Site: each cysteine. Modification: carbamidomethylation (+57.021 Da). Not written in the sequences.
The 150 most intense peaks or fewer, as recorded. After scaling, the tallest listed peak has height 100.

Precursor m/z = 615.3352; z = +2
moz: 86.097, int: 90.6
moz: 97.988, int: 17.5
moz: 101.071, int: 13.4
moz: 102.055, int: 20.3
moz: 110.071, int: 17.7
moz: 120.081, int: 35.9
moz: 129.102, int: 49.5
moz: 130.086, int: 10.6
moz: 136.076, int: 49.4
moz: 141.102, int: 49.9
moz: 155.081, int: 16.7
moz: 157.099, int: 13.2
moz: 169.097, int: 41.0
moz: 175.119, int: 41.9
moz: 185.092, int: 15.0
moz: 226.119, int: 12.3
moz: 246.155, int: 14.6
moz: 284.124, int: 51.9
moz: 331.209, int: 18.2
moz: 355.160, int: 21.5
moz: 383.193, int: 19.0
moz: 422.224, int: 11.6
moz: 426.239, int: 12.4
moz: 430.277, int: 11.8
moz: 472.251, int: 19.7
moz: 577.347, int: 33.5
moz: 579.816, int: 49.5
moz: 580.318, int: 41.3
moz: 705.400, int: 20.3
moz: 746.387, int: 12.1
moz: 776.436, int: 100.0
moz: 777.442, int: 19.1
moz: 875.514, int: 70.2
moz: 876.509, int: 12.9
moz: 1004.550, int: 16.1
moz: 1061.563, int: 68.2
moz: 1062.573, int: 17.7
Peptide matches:
1) APGEVAQFVGVR [very high]
Modifications: none
Formula: C55H88N16O16
Monoisotopic mass: 1228.6564 Da
Explained intensity: 75%
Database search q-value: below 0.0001
Annotation: y(1) +R = 175.119; y(3) +GV = 331.209; y(4) +V = 430.277; y(5) +F = 577.347; y(6) +Q = 705.400; y(7) +A = 776.436; y(8) +V = 875.514; y(9) +E = 1004.550; y(10) +G = 1061.563; y(11)^2 +P = 579.816; b(2) +AP = 169.097; b(3) +G = 226.119; b(4) +E = 355.160; a(2) = 141.102; internal-VG-CO = 129.102; internal-PG = 155.081; internal-VG = 157.099; internal-PGE = 284.124; internal-PGEV = 383.193; immonium Q = 101.071; immonium E = 102.055; immonium F = 120.081; y(11)^2 13C = 580.318; y(7) 13C = 777.442; y(10) 13C = 1062.573

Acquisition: The sample originates from Caenorhabditis elegans. Experimental condition: material: whole animals, neuronal proteins labelled by TurboID; genotype: pan-neuronal pkc-1(A160E) gain of function; pan-neuronal TurboID; time: young adult; extract: streptavidin-enriched proteins, total peptides. For digestion, trypsin was used. Setup: Q Exactive HF, HCD.